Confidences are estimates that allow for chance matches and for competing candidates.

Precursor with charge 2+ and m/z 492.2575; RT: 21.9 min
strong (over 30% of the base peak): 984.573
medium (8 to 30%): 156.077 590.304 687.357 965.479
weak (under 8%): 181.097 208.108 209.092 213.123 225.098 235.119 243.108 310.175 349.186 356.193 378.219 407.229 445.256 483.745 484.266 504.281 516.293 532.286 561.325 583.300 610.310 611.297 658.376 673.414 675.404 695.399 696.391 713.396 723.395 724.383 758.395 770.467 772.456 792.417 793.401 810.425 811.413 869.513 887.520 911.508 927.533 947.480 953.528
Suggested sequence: QPAPPHISH
Posterior probability: 99%
Molecular formula: C44H66N14O12
Theoretical neutral mass: 982.4985 Da
Precursor mass error: +2.0 ppm
From protein: Autism susceptibility gene 2 protein (AUTS2, Q8WXX7)
Precursor neutral mass: 982.500 Da
Labelled peaks: {"y1 +H": 156.077, "y2 +S": 243.108, "y3 +I": 356.193, "y5 +PH": 590.304, "y6 +P": 687.357, "y7 +A": 758.395, "y2-H2O": 225.098, "b2-H2O": 208.108, "b2-NH3": 209.092, "b6-H2O": 610.310, "b6-NH3": 611.297, "b7-H2O": 723.395, "b7-NH3": 724.383, "b8-H2O": 810.425, "b8-NH3": 811.413, "precursor-NH3 2+": 483.745, "int PPHI": 445.256, "int PPHIS": 532.286}

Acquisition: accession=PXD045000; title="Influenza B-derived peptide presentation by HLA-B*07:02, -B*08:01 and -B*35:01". Organism of origin: Homo sapiens. Recorded for this sample: strain: C1R.B*07:02; material: B-lymphoblastoid cells; genotype: transfected with HLA-B*07:02; treatment: uninfected; extract: HLA class I peptides immunopurified with W6/32 antibody; fraction: pool 6. Protease treatment was omitted before the peptides were measured. Data were collected on Q Exactive.